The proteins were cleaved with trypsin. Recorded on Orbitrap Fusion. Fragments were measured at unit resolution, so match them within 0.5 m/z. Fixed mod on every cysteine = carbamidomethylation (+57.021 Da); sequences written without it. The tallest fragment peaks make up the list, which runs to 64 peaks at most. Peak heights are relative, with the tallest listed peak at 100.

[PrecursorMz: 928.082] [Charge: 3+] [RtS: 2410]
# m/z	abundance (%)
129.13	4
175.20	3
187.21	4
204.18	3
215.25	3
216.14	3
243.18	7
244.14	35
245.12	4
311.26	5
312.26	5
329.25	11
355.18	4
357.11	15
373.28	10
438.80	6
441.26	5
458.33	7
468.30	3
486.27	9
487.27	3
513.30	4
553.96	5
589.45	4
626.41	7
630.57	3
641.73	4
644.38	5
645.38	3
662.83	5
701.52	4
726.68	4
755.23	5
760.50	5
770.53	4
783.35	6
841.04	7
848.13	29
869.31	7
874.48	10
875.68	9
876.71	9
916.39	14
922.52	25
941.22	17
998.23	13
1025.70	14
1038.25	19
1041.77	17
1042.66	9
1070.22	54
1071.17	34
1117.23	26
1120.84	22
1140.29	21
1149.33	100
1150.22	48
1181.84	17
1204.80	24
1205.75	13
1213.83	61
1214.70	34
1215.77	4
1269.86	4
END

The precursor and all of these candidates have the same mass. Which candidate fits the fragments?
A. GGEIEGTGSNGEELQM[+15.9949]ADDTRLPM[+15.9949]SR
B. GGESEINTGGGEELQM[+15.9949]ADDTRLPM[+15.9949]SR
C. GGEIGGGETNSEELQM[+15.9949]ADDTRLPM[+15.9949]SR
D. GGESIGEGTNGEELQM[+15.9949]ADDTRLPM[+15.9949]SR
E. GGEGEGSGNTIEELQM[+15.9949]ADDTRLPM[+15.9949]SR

It's A: GGEIEGTGSNGEELQM[+15.9949]ADDTRLPM[+15.9949]SR. The matched b and y ions number 22 for A, 13 for B, 13 for C, 14 for D and 12 for E.

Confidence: firm, 99%
Ion assignments:
* 1149.33 = y21 2+
* 1213.83 = y22 2+
* 1070.22 = y19 2+
* 244.14 = b3
* 848.13 = y14 2+
* 922.52 = precursor-H2O 3+
* 1204.80 = y22-H2O 2+
* 1120.84 = y20 2+
* 1140.29 = y21-H2O 2+
* 1041.77 = y18 2+
* 941.22 = y16 2+
* 357.11 = b4
* 998.23 = y17 2+
* 329.25 = a4
* 874.48 = a10
* 486.27 = b5
* 626.41 = b7-H2O
* 438.80 = y7 2+
* 783.35 = y13 2+
* 662.83 = y11 2+
* 644.38 = b7
* 553.96 = y9 2+
* 589.45 = y10 2+
* 216.14 = a3
* 487.27 = b5 isotope
* 175.20 = y1
* 468.30 = b5-H2O